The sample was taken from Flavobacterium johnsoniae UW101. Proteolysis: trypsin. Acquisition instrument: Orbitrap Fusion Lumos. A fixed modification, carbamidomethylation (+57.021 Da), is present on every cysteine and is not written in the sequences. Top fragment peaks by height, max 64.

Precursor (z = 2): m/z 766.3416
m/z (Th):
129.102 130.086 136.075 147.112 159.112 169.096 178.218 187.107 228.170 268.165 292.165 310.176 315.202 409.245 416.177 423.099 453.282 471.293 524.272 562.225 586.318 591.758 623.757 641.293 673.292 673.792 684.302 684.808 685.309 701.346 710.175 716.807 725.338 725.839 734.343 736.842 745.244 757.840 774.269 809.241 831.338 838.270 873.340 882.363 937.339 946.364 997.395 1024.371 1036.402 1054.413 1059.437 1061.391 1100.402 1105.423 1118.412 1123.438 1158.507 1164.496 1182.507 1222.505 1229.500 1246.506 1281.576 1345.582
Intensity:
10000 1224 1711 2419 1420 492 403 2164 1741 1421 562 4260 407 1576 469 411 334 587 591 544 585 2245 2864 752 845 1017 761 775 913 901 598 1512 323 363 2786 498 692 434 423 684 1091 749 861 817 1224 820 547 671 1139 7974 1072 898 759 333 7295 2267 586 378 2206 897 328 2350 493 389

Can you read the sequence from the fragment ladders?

The precursor is at m/z 766.3416, its charge is 2+, and its neutral mass is 1530.669 Da.

y series | from C-terminus | start H2O + H+ (19.018):
y1 147.112: +128.094 = K
y2 310.176: +163.064 = Y
y3 409.245: +99.069 = V
y4 524.272: +115.027 = D
y5 684.302: +160.030 = C(+57.02)
y6 831.338: +147.036 = M(+15.99)
y7 946.364: +115.026 = D
y8 1061.391: +115.027 = D
y9 1118.412: +57.021 = G
y10 1246.506: +128.094 = K
y11 1345.582: +99.076 = V
Interval from the last y ion to the full peptide (MH+): 186.09 = a gap that fits W, or S + V (order open)

b-ion series, N-terminus onward, starting at 1.007 (a proton):
b2 187.107: +186.100 = a gap that fits S + V (order open)
b? 471.293: +284.186 = a gap that fits K + R (order open)
b? 586.318: +115.025 = D
b? 701.346: +115.028 = D
b? 1123.438: +422.092 = a gap of unknown composition
b? 1222.505: +99.067 = V
From: last b ion; to: whole peptide (MH+ - H2O); difference: 291.16 = a gap that fits K + Y (order open)

From these steps alone: [gap 186.100]VKGDDM[Oxidation]CDVYK.

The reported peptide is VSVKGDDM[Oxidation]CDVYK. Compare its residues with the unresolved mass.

VS accounts for the 186.100 gap (calc. 186.100).
Whole peptide: calculated 1530.669 Da, measured 1530.669.

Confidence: firm
Peak identities: 129.102 -> y1-H2O, 1054.413 -> y9-CH4SO, 1118.412 -> y9, 310.176 -> y2, 623.757 -> y10^2+, 734.343 -> parent-CH4SO^2+, 147.112 -> y1, 1246.506 -> y10, 1123.438 -> b10, 591.758 -> y10-CH4SO^2+, 1182.507 -> y10-CH4SO, 187.107 -> b2, 228.170 -> int(VK), 136.075 -> imm. Y, 409.245 -> y3, 716.807 -> y12^2+, 268.165 -> b3-H2O, 159.112 -> a2, 130.086 -> y1-NH3, 831.338 -> y6, 1059.437 -> b10-CH4SO, 673.792 -> y11^2+ isotope, 685.309 -> y12-CH4SO^2+ isotope, 701.346 -> b7, 1061.391 -> y8, 1222.505 -> b11, 673.292 -> y11^2+, 946.364 -> y7, 882.363 -> y7-CH4SO, 684.808 -> y12-CH4SO^2+, 684.302 -> y5, 1100.402 -> y9-H2O, 641.293 -> y11-CH4SO^2+, 524.272 -> y4, 471.293 -> b5, 1158.507 -> b11-CH4SO, 586.318 -> b6, 292.165 -> y2-H2O, 997.395 -> y8-CH4SO, 562.225 -> b10^2+, 1281.576 -> y11-CH4SO, 169.096 -> b2-H2O, 416.177 -> y6^2+, 423.099 -> int(DM[Oxidation]C), 315.202 -> int(SVK), 1345.582 -> y11, 453.282 -> b5-H2O, 1105.423 -> b10-H2O